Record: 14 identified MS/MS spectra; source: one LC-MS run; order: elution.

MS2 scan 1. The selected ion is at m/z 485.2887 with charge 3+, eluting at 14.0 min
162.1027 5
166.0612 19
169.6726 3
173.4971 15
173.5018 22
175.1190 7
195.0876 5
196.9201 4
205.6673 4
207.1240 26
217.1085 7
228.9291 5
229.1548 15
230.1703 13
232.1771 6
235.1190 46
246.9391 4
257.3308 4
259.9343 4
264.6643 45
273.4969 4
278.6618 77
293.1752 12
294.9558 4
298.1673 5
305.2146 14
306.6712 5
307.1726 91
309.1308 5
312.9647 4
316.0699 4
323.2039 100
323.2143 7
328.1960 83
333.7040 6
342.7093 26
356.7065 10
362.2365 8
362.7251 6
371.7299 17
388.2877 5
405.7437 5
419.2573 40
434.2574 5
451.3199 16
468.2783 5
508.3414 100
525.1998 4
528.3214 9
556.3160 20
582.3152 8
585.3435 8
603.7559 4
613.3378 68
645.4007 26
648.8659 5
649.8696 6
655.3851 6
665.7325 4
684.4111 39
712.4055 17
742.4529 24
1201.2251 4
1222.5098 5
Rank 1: (+304.21)-GGHGVPHGK(+304.21) - firm
Peak labels: 451.3199 [y_1] | 508.3414 [y_2] | 645.4007 [y_3] | 323.2039 [y_3²⁺] | 742.4529 [y_4] | 371.7299 [y_4²⁺] | 362.2365 [b_1] | 419.2573 [b_2] | 556.3160 [b_3] | 278.6618 [b_3²⁺] | 613.3378 [b_4] | 307.1726 [b_4²⁺] | 712.4055 [b_5] | 356.7065 [b_5²⁺] | 298.1673 [b_4-H2O²⁺] | 528.3214 [a_3] | 585.3435 [a_4] | 684.4111 [a_5] | 195.0876 [int. GH] | 207.1240 [int. PH-CO] | 235.1190 [int. PH] | 305.2146 [cleaved tag]

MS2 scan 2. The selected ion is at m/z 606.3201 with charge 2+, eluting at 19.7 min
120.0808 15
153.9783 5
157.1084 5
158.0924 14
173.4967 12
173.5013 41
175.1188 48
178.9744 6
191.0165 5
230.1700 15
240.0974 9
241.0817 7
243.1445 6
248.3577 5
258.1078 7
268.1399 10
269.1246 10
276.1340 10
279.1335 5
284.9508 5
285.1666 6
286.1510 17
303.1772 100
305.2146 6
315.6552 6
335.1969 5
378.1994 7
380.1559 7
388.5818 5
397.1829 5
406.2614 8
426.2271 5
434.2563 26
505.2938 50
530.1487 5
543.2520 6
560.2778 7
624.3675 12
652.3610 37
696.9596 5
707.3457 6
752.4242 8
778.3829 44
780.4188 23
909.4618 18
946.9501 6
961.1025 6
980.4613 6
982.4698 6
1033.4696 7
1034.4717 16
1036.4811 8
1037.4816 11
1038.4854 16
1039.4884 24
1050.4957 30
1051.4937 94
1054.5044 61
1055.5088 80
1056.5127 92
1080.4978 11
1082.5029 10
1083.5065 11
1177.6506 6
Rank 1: (+304.21)-EAFQEQR - firm
Organism: Rattus norvegicus
Peak labels: 175.1188 [y_1] | 303.1772 [y_2] | 560.2778 [y_4] | 707.3457 [y_5] | 778.3829 [y_6] | 434.2563 [b_1] | 505.2938 [b_2] | 652.3610 [b_3] | 780.4188 [b_4] | 909.4618 [b_5] | 157.1084 [y_1-H2O] | 158.0924 [y_1-NH3] | 285.1666 [y_2-H2O] | 286.1510 [y_2-NH3] | 543.2520 [y_4-NH3] | 406.2614 [a_1] | 624.3675 [a_3] | 752.4242 [a_4] | 120.0808 [F immonium] | 305.2146 [cleaved tag]

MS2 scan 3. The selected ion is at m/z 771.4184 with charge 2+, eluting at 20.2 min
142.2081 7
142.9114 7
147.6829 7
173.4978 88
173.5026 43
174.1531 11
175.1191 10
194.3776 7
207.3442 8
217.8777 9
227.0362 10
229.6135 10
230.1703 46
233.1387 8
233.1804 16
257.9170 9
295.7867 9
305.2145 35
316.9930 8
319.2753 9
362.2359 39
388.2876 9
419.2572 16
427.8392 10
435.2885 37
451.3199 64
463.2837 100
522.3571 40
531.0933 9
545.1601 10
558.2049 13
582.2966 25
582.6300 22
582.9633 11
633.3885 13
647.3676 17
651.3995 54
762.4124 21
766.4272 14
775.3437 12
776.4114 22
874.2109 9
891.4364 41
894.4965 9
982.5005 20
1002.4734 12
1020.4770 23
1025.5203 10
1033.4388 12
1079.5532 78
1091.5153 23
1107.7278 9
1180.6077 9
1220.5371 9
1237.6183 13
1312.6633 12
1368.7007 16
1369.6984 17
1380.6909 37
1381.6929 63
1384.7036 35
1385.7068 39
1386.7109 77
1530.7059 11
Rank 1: (+304.21)-GTPSEDEAK(+304.21) - firm
Organism: Rattus norvegicus
Peak labels: 451.3199 [y_1] | 522.3571 [y_2] | 651.3995 [y_3] | 766.4272 [y_4] | 982.5005 [y_6] | 1079.5532 [y_7] | 1180.6077 [y_8] | 362.2359 [b_1] | 463.2837 [b_2] | 647.3676 [b_4] | 776.4114 [b_5] | 891.4364 [b_6] | 1020.4770 [b_7] | 1091.5153 [b_8] | 633.3885 [y_3-H2O] | 582.2966 [y_8-NH3²⁺] | 1002.4734 [b_7-H2O] | 435.2885 [a_2] | 762.4124 [prec-H2O²⁺] | 558.2049 [int. PSEDE] | 305.2145 [cleaved tag]

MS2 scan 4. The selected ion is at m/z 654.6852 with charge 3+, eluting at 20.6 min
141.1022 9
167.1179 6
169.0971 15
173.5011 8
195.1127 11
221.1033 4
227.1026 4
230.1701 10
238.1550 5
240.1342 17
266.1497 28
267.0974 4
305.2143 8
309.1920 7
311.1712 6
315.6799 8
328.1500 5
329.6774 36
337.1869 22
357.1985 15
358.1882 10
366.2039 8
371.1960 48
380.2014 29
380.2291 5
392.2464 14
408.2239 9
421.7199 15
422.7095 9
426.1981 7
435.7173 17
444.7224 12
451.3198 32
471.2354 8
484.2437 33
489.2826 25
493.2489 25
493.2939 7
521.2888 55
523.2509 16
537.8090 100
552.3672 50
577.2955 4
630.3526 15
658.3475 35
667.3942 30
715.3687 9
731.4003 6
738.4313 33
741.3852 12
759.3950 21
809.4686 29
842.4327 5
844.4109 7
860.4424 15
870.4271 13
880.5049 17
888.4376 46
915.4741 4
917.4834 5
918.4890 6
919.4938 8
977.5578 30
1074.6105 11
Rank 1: (+304.21)-SEHTEPPAAADTK(+304.21) - firm
Organism: Rattus norvegicus
Peak labels: 451.3198 [y_1] | 552.3672 [y_2] | 667.3942 [y_3] | 738.4313 [y_4] | 809.4686 [y_5] | 880.5049 [y_6] | 977.5578 [y_7] | 489.2826 [y_7²⁺] | 1074.6105 [y_8] | 537.8090 [y_8²⁺] | 392.2464 [b_1] | 521.2888 [b_2] | 658.3475 [b_3] | 329.6774 [b_3²⁺] | 759.3950 [b_4] | 380.2014 [b_4²⁺] | 888.4376 [b_5] | 444.7224 [b_5²⁺] | 493.2489 [b_6²⁺] | 577.2955 [b_8²⁺] | 741.3852 [b_4-H2O] | 371.1960 [b_4-H2O²⁺] | 870.4271 [b_5-H2O] | 435.7173 [b_5-H2O²⁺] | 484.2437 [b_6-H2O²⁺] | 493.2939 [a_2] | 630.3526 [a_3] | 731.4003 [a_4] | 860.4424 [a_5] | 141.1022 [int. PA-CO] | 167.1179 [int. PP-CO] | 169.0971 [int. PA] | 195.1127 [int. PP] | 227.1026 [int. EP] | 240.1342 [int. PAA] | 266.1497 [int. PPA] | 311.1712 [int. PAAA] | 328.1500 [int. TEP] | 337.1869 [int. PPAA] | 408.2239 [int. PPAAA] | 426.1981 [int. PAAAD] | 523.2509 [int. PPAAAD] | 305.2143 [cleaved tag]

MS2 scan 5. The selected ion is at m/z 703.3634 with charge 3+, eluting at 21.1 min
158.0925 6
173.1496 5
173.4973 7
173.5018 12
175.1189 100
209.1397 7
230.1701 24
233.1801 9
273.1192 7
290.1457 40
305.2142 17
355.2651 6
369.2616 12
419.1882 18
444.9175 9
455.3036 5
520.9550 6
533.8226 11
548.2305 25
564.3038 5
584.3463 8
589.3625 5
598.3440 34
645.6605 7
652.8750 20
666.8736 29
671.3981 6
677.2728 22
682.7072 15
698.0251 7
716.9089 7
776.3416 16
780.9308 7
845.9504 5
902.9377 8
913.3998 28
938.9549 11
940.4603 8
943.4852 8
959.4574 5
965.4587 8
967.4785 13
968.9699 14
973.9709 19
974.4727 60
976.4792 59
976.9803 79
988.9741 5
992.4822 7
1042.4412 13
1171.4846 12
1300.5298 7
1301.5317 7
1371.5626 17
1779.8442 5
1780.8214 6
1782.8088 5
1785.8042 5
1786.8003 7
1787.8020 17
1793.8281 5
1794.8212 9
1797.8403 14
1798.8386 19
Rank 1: (+304.21)-K(+304.21)AEEEHVEEEDR - firm
Peak labels: 175.1189 [y_1] | 290.1457 [y_2] | 419.1882 [y_3] | 548.2305 [y_4] | 677.2728 [y_5] | 776.3416 [y_6] | 913.3998 [y_7] | 1042.4412 [y_8] | 1171.4846 [y_9] | 1300.5298 [y_10] | 1371.5626 [y_11] | 369.2616 [b_1²⁺] | 533.8226 [b_4²⁺] | 598.3440 [b_5²⁺] | 666.8736 [b_6²⁺] | 780.9308 [b_8²⁺] | 967.4785 [b_11²⁺] | 158.0925 [y_1-NH3] | 273.1192 [y_2-NH3] | 305.2142 [cleaved tag] | 1301.5317 [y_10 13C]

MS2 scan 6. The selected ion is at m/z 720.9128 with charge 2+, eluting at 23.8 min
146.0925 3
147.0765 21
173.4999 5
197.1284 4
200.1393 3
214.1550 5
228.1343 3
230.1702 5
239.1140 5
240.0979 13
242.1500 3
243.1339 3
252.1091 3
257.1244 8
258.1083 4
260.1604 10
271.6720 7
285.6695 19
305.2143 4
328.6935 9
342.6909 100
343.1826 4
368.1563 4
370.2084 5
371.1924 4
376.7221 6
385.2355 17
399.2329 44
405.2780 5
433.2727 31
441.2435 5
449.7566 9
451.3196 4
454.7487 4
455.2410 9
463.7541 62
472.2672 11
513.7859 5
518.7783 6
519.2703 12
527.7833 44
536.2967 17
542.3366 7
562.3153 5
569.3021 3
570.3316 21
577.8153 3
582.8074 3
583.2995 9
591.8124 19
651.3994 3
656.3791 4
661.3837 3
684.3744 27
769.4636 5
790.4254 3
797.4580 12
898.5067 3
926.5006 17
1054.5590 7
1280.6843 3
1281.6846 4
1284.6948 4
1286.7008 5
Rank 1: (+304.21)-QEVEAEK(+304.21) - good
Organism: Rattus norvegicus
Peak labels: 451.3196 [y_1] | 651.3994 [y_3] | 433.2727 [b_1] | 562.3153 [b_2] | 661.3837 [b_3] | 790.4254 [b_4] | 405.2780 [a_1] | 305.2143 [cleaved tag]

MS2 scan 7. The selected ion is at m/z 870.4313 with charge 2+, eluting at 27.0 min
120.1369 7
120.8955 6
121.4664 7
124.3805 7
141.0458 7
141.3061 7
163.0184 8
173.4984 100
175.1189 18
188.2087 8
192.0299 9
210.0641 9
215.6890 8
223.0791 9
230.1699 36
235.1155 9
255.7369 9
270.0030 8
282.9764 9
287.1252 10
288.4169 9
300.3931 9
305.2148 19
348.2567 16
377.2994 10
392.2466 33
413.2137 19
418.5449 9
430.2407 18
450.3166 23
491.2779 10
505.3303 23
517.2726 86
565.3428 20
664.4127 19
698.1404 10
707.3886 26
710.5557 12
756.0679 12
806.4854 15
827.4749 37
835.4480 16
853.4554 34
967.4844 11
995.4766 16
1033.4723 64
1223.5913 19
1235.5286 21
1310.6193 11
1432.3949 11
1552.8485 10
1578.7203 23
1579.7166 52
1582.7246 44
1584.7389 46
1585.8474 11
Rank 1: (+304.21)-SISDQC(+57.02)VESPTGR - firm
Organism: Rattus norvegicus
Peak labels: 175.1189 [y_1] | 430.2407 [y_4] | 517.2726 [y_5] | 1033.4723 [y_9] | 1235.5286 [y_11] | 392.2466 [b_1] | 505.3303 [b_2] | 707.3886 [b_4] | 835.4480 [b_5] | 995.4766 [b_6] | 1223.5913 [b_8] | 1310.6193 [b_9] | 413.2137 [y_4-NH3] | 967.4844 [a_6] | 305.2148 [cleaved tag]

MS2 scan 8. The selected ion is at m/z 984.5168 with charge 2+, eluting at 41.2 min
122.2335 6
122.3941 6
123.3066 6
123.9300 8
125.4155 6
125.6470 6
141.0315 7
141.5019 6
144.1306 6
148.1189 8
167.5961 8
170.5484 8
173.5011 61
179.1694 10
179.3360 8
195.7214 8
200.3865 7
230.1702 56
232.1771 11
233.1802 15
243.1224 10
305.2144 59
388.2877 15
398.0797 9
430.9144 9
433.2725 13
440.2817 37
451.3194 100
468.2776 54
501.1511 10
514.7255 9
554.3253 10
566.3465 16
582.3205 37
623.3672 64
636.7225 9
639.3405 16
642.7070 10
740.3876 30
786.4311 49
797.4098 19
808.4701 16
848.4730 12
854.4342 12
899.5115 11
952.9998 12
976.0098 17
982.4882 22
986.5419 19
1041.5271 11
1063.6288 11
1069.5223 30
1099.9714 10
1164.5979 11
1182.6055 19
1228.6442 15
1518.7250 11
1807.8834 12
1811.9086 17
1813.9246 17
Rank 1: (+304.21)-YNGTGGQSIYGDK(+304.21) - firm
Peak labels: 451.3194 [y_1] | 566.3465 [y_2] | 623.3672 [y_3] | 786.4311 [y_4] | 899.5115 [y_5] | 986.5419 [y_6] | 1228.6442 [y_9] | 468.2776 [b_1] | 582.3205 [b_2] | 639.3405 [b_3] | 740.3876 [b_4] | 797.4098 [b_5] | 854.4342 [b_6] | 982.4882 [b_7] | 1069.5223 [b_8] | 1182.6055 [b_9] | 1164.5979 [b_9-H2O] | 440.2817 [a_1] | 554.3253 [a_2] | 1041.5271 [a_8] | 976.0098 [prec-NH3²⁺] | 305.2144 [cleaved tag]

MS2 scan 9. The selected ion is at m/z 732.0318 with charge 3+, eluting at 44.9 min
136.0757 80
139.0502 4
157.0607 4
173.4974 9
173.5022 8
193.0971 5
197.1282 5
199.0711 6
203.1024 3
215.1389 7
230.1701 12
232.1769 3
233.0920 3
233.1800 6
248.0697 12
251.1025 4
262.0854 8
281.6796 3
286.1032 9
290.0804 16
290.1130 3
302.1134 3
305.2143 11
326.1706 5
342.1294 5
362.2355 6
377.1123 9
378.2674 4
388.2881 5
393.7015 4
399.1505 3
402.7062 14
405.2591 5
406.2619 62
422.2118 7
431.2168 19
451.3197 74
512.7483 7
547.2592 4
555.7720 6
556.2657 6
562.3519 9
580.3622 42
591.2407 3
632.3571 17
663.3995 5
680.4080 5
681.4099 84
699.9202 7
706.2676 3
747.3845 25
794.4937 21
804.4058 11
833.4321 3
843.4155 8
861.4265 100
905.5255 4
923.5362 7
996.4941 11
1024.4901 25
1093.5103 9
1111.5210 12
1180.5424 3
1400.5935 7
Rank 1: (+304.21)-TPEDGGYSC(+57.02)EITEK(+304.21) - firm
Organism: Rattus norvegicus
Peak labels: 451.3197 [y_1] | 580.3622 [y_2] | 681.4099 [y_3] | 794.4937 [y_4] | 923.5362 [y_5] | 406.2619 [b_1] | 632.3571 [b_3] | 747.3845 [b_4] | 804.4058 [b_5] | 861.4265 [b_6] | 1024.4901 [b_7] | 1111.5210 [b_8] | 1400.5935 [b_10] | 562.3519 [y_2-H2O] | 281.6796 [y_2-H2O²⁺] | 663.3995 [y_3-H2O] | 905.5255 [y_5-H2O] | 843.4155 [b_6-H2O] | 1093.5103 [b_8-H2O] | 378.2674 [a_1] | 833.4321 [a_6] | 996.4941 [a_7] | 197.1282 [int. IT-H2O] | 215.1389 [int. IT] | 233.0920 [int. YS-H2O] | 248.0697 [int. SC(+57.02)] | 251.1025 [int. YS] | 262.0854 [int. C(+57.02)E-CO] | 290.0804 [int. C(+57.02)E] | 342.1294 [int. PED] | 377.1123 [int. SC(+57.02)E] | 399.1505 [int. PEDG] | 136.0757 [Y immonium] | 305.2143 [cleaved tag]

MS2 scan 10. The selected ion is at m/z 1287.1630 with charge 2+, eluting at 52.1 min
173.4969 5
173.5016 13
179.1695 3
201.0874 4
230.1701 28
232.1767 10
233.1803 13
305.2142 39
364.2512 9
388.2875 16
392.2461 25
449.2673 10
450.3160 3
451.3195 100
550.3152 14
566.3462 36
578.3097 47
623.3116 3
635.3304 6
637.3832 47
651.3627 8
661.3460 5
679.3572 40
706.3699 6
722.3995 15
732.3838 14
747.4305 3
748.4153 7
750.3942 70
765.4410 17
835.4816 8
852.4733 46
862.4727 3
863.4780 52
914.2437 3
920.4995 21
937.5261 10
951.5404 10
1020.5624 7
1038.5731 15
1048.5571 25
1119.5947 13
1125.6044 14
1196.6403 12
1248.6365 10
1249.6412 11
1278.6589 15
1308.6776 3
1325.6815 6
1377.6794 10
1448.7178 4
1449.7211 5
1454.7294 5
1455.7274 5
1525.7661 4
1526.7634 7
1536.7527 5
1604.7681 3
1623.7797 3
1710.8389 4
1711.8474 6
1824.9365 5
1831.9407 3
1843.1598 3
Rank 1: (+304.21)-SGETALGQAEEASSVSQADK(+304.21) - firm
Organism: Rattus norvegicus
Peak labels: 451.3195 [y_1] | 566.3462 [y_2] | 637.3832 [y_3] | 765.4410 [y_4] | 852.4733 [y_5] | 951.5404 [y_6] | 1038.5731 [y_7] | 1125.6044 [y_8] | 1196.6403 [y_9] | 1325.6815 [y_10] | 1454.7294 [y_11] | 1525.7661 [y_12] | 1710.8389 [y_14] | 392.2461 [b_1] | 449.2673 [b_2] | 578.3097 [b_3] | 679.3572 [b_4] | 750.3942 [b_5] | 863.4780 [b_6] | 920.4995 [b_7] | 1048.5571 [b_8] | 1119.5947 [b_9] | 1248.6365 [b_10] | 1377.6794 [b_11] | 1448.7178 [b_12] | 747.4305 [y_4-H2O] | 748.4153 [y_4-NH3] | 1020.5624 [y_7-H2O] | 661.3460 [b_4-H2O] | 732.3838 [b_5-H2O] | 1604.7681 [b_14-H2O] | 364.2512 [a_1] | 550.3152 [a_3] | 651.3627 [a_4] | 722.3995 [a_5] | 835.4816 [a_6] | 1278.6589 [prec-NH3²⁺] | 201.0874 [int. AE] | 305.2142 [cleaved tag] | 1249.6412 [b_10 13C] | 1449.7211 [b_12 13C] | 1455.7274 [y_11 13C] | 1526.7634 [y_12 13C] | 1711.8474 [y_14 13C]

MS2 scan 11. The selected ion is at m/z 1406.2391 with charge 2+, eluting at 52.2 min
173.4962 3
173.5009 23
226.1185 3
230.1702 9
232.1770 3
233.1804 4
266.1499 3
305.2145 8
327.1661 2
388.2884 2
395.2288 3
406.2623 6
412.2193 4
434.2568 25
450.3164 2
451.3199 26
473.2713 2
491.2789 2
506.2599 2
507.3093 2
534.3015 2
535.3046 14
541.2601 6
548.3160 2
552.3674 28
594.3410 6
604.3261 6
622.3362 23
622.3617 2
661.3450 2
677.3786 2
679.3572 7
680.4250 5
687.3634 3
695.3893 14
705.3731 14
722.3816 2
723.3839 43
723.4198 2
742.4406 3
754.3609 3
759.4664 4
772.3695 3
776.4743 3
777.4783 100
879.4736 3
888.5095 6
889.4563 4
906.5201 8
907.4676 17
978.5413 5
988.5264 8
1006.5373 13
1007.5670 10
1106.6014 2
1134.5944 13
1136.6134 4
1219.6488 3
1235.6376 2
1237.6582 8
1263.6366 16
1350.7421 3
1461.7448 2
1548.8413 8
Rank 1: (+304.21)-ETSTPSVQEPTLTETEPQTK(+304.21) - firm
Organism: Rattus norvegicus
Peak labels: 451.3199 [y_1] | 552.3674 [y_2] | 680.4250 [y_3] | 777.4783 [y_4] | 906.5201 [y_5] | 1007.5670 [y_6] | 1136.6134 [y_7] | 1237.6582 [y_8] | 1350.7421 [y_9] | 1548.8413 [y_11] | 434.2568 [b_1] | 535.3046 [b_2] | 622.3362 [b_3] | 723.3839 [b_4] | 907.4676 [b_6] | 1006.5373 [b_7] | 1134.5944 [b_8] | 1263.6366 [b_9] | 1461.7448 [b_11] | 759.4664 [y_4-H2O] | 888.5095 [y_5-H2O] | 1219.6488 [y_8-H2O] | 604.3261 [b_3-H2O] | 705.3731 [b_4-H2O] | 889.4563 [b_6-H2O] | 988.5264 [b_7-H2O] | 406.2623 [a_1] | 507.3093 [a_2] | 594.3410 [a_3] | 695.3893 [a_4] | 879.4736 [a_6] | 978.5413 [a_7] | 1106.6014 [a_8] | 1235.6376 [a_9] | 226.1185 [int. PQ] | 327.1661 [int. PQT] | 412.2193 [int. PSVQ] | 541.2601 [int. PSVQE] | 305.2145 [cleaved tag]

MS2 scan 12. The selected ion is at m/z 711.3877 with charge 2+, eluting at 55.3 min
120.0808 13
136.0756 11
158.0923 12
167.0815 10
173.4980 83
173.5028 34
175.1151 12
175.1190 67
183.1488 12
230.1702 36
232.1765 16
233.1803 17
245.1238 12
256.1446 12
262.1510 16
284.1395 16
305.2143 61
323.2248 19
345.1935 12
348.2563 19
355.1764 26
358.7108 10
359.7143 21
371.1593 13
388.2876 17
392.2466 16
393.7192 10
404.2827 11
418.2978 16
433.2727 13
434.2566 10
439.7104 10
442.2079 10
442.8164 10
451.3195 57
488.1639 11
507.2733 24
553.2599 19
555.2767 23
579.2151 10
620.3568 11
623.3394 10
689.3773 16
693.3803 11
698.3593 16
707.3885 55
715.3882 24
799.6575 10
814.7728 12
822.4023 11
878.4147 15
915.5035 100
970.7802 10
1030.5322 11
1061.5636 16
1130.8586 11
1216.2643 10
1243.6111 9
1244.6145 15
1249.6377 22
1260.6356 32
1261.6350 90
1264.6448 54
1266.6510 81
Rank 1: (+304.21)-SDLSPWAVSR - firm
Organism: Rattus norvegicus
Peak labels: 175.1190 [y_1] | 262.1510 [y_2] | 715.3882 [y_6] | 915.5035 [y_8] | 1030.5322 [y_9] | 392.2466 [b_1] | 507.2733 [b_2] | 620.3568 [b_3] | 707.3885 [b_4] | 1061.5636 [b_7] | 158.0923 [y_1-NH3] | 245.1238 [y_2-NH3] | 698.3593 [y_6-NH3] | 689.3773 [b_4-H2O] | 355.1764 [int. PWA] | 442.2079 [int. SPWA] | 305.2143 [cleaved tag]

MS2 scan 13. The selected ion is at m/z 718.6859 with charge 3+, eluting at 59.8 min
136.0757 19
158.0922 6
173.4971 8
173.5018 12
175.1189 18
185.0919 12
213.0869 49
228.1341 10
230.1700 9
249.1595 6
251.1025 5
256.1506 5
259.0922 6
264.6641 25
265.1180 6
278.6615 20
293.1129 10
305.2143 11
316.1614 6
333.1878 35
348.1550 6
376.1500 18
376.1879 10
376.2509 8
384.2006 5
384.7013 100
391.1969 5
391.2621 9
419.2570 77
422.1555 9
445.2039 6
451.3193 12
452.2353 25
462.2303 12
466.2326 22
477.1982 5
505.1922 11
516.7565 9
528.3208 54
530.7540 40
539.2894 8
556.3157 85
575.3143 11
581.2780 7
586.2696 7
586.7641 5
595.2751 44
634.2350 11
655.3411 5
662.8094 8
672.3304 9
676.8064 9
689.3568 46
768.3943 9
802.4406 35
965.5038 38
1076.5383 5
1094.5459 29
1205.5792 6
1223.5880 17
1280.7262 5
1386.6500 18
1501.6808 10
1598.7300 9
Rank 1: (+304.21)-NHPDYEEYINLEGTR - firm
Organism: Rattus norvegicus
Peak labels: 175.1189 [y_1] | 333.1878 [y_3] | 462.2303 [y_4] | 575.3143 [y_5] | 689.3568 [y_6] | 802.4406 [y_7] | 965.5038 [y_8] | 1094.5459 [y_9] | 1223.5880 [y_10] | 1386.6500 [y_11] | 1501.6808 [y_12] | 1598.7300 [y_13] | 419.2570 [b_1] | 556.3157 [b_2] | 278.6615 [b_2²⁺] | 768.3943 [b_4] | 384.7013 [b_4²⁺] | 466.2326 [b_5²⁺] | 530.7540 [b_6²⁺] | 595.2751 [b_7²⁺] | 676.8064 [b_8²⁺] | 158.0922 [y_1-NH3] | 316.1614 [y_3-NH3] | 445.2039 [y_4-NH3] | 672.3304 [y_6-NH3] | 1076.5383 [y_9-H2O] | 1205.5792 [y_10-H2O] | 539.2894 [b_2-NH3] | 376.1879 [b_4-NH3²⁺] | 586.2696 [b_7-H2O²⁺] | 586.7641 [b_7-NH3²⁺] | 391.2621 [a_1] | 528.3208 [a_2] | 185.0919 [int. PD-CO] | 213.0869 [int. PD] | 228.1341 [int. IN] | 259.0922 [int. EE] | 265.1180 [int. YE-CO] | 293.1129 [int. YE] | 376.1500 [int. PDY] | 391.1969 [int. YIN] | 422.1555 [int. YEE] | 505.1922 [int. PDYE] | 634.2350 [int. PDYEE] | 136.0757 [Y immonium] | 305.2143 [cleaved tag]

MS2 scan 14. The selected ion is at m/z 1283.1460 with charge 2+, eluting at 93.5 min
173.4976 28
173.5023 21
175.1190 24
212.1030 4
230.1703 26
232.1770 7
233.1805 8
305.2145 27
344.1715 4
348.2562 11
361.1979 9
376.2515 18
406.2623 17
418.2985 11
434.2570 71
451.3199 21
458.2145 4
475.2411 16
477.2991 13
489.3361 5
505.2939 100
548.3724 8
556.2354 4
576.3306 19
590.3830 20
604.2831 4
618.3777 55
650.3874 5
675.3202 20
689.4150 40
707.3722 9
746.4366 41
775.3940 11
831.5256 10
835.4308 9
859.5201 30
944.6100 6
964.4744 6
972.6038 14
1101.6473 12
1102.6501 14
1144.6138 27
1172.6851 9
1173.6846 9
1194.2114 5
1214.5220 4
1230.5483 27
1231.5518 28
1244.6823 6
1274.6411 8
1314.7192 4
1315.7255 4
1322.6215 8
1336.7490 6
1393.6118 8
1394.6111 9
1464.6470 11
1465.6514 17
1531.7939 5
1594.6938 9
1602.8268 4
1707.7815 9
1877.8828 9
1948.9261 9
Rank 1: (+304.21)-EALAGLLEAYPNSQEAENWR - firm
Organism: Rattus norvegicus
Peak labels: 175.1190 [y_1] | 361.1979 [y_2] | 475.2411 [y_3] | 604.2831 [y_4] | 675.3202 [y_5] | 1230.5483 [y_10] | 1393.6118 [y_11] | 1464.6470 [y_12] | 434.2570 [b_1] | 505.2939 [b_2] | 618.3777 [b_3] | 689.4150 [b_4] | 746.4366 [b_5] | 859.5201 [b_6] | 972.6038 [b_7] | 1101.6473 [b_8] | 1172.6851 [b_9] | 344.1715 [y_2-NH3] | 458.2145 [y_3-NH3] | 406.2623 [a_1] | 477.2991 [a_2] | 590.3830 [a_3] | 831.5256 [a_6] | 944.6100 [a_7] | 1274.6411 [prec-NH3²⁺] | 212.1030 [int. PN] | 556.2354 [int. PNSQE] | 305.2145 [cleaved tag] | 1102.6501 [b_8 13C] | 1173.6846 [b_9 13C] | 1231.5518 [y_10 13C] | 1394.6111 [y_11 13C] | 1465.6514 [y_12 13C]

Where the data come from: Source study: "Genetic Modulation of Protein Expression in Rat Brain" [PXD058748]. This sample is of Rattus norvegicus origin. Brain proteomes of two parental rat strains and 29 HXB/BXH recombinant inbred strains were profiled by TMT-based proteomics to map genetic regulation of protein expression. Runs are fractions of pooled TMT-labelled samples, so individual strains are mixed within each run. Experimental condition: material: whole brain. For digestion, trypsin was used. For these measurements the instrument was Orbitrap Fusion and fragmentation was done by HCD.